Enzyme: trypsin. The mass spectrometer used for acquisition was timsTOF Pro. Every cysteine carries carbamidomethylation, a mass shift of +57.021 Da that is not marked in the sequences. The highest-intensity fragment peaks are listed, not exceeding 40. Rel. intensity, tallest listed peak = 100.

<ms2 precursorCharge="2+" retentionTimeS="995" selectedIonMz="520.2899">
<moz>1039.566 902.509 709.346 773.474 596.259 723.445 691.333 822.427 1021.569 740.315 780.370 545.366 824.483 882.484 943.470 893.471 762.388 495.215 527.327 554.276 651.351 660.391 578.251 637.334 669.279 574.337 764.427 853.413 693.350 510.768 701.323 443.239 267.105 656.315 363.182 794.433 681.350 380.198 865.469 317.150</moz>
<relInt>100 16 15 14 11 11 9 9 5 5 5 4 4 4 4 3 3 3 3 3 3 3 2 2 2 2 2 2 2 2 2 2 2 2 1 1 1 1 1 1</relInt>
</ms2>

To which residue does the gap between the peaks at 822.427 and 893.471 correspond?
The step is 71.044; alanine (A) has residue mass 71.037 and matches it.

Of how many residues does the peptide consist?
9 residues.

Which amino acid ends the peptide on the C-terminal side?
Lysine [K].

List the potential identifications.
HEIDTILAK [high]

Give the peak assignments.
ion	m/z
p	1039.566
y8	902.509
b6	709.346
y7	773.474
b5	596.259
b6-H2O	691.333
b7	822.427
y5	545.366
b8	893.471
b4	495.215
y6	660.391
b5-H2O	578.251
y8-NH3(2+)	443.239
b2	267.105
a7	794.433
a6	681.350
b3	380.198
a8	865.469

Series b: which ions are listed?
b2, b3, b4, b5, b6, b7 and b8.